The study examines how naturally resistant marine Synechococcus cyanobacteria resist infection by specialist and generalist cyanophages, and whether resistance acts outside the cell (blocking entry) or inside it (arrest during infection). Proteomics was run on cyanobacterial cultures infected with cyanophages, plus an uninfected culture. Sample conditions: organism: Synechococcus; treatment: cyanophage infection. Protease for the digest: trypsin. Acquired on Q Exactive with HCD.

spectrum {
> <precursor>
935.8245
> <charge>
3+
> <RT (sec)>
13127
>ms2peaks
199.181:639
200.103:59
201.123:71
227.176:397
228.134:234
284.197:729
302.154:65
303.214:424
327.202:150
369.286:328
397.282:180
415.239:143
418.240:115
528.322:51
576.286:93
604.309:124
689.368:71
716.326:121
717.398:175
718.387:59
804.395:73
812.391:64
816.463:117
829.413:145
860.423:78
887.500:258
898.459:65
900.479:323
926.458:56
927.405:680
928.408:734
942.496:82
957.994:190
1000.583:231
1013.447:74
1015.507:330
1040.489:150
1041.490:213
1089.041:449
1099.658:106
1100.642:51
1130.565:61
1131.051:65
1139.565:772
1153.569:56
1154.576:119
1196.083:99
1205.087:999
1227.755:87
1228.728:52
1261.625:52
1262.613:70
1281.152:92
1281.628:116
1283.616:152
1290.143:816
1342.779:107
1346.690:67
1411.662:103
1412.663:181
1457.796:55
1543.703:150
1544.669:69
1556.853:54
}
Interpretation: IIGIMTFDDGGEVDDKVIAVLADDKR
Confidence: 60%
Could also be: IIGIMTFDDGGEVDDKVIAVIADDKR (30%)
Precursor neutral mass: 2804.452 Da
Matched peaks (top candidate):
| m/z | ion |
|---|---|
| 199.18 | a2 |
| 227.18 | b2 |
| 284.20 | b3 |
| 302.15 | int(GIM) |
| 303.21 | y2 |
| 369.29 | a4 |
| 397.28 | b4 |
| 415.24 | int(IGIM) |
| 418.24 | y3 |
| 528.32 | b5 |
| 604.31 | y5 |
| 717.40 | y6 |
| 816.46 | y7 |
| 860.42 | y24^3+ |
| 887.50 | y8 |
| 900.48 | y17^2+ |
| 957.99 | y18^2+ |
| 1000.58 | y9 |
| 1015.51 | y19^2+ |
| 1089.04 | y20^2+ |
| 1099.66 | y10 |
| 1130.57 | y21-H2O^2+ |
| 1131.05 | y21-NH3^2+ |
| 1139.57 | y21^2+ |
| 1196.08 | y22-H2O^2+ |
| 1205.09 | y22^2+ |
| 1227.76 | y11 |
| 1261.63 | y23^2+ |
| 1281.15 | y24-H2O^2+ |
| 1281.63 | y24-NH3^2+ |
| 1290.14 | y24^2+ |
| 1342.78 | y12 |
| 1346.69 | y25^2+ |
| 1457.80 | y13 |
| 1556.85 | y14 |